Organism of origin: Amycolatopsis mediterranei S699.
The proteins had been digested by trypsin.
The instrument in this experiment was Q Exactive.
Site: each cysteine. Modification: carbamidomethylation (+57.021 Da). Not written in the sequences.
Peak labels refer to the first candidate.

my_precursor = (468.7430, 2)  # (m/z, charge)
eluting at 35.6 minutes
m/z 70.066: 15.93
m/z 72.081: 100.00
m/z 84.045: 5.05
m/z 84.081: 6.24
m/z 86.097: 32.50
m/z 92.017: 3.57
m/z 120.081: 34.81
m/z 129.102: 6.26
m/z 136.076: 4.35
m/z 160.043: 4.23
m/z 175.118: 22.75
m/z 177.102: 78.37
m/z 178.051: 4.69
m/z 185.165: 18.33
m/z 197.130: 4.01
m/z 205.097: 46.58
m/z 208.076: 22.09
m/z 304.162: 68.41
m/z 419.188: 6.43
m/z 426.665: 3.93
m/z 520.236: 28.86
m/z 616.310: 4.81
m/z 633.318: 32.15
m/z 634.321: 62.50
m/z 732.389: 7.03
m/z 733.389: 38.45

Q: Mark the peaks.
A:
ion	m/z
imm(V)	72.081
a2	177.102
b3	304.162
b2	205.097
imm(F)	120.081
imm(L/I)	86.097
b6	633.318
y4	520.236
y1	175.118
y6	732.389
y3	419.188
imm(E-H2O)	84.045

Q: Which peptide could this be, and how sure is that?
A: GFVLTDER [99%]